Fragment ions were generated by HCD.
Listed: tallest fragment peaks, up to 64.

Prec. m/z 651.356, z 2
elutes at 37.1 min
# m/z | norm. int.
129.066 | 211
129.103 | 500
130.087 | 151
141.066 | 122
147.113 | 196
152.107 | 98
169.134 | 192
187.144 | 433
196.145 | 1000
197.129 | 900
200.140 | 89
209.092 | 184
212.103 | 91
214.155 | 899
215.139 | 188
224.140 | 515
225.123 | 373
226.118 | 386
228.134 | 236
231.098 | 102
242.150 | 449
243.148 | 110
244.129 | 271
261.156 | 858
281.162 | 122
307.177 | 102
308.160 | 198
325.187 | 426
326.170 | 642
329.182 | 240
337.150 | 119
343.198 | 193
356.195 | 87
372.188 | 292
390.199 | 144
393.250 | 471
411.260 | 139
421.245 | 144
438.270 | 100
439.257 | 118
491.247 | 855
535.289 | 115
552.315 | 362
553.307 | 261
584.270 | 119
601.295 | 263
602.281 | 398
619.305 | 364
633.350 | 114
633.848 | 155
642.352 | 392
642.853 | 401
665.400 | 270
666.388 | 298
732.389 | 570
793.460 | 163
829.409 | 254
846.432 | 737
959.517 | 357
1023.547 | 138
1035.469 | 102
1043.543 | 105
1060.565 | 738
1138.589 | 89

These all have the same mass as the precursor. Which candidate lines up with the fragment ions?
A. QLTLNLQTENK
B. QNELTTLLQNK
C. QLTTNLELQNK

Option A.

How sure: 0.99
Fragment matches: 129.103 -> y1-H2O, 130.087 -> y1-NH3, 147.113 -> y1, 187.144 -> internal-LT-CO, 197.129 -> internal-LT-H2O, 200.140 -> internal-LN-CO, 214.155 -> a2, 215.139 -> internal-LT, 224.140 -> b2-H2O, 225.123 -> b2-NH3, 228.134 -> internal-LN, 231.098 -> internal-TE, 242.150 -> b2, 243.148 -> y2-H2O, 244.129 -> y2-NH3, 261.156 -> y2, 325.187 -> b3-H2O, 326.170 -> b3-NH3, 329.182 -> internal-TLN, 343.198 -> b3, 356.195 -> internal-NLQ, 372.188 -> y3-H2O, 390.199 -> y3, 438.270 -> b4-H2O, 439.257 -> b4-NH3, 491.247 -> y4, 552.315 -> b5-H2O, 601.295 -> y5-H2O, 602.281 -> y5-NH3, 619.305 -> y5, 642.352 -> p-H2O++, 642.853 -> p-H2O++ iso1, 665.400 -> b6-H2O, 666.388 -> b6-NH3, 732.389 -> y6, 793.460 -> b7-H2O, 829.409 -> y7-NH3, 846.432 -> y7, 959.517 -> y8, 1023.547 -> b9-H2O, 1043.543 -> y9-NH3, 1060.565 -> y9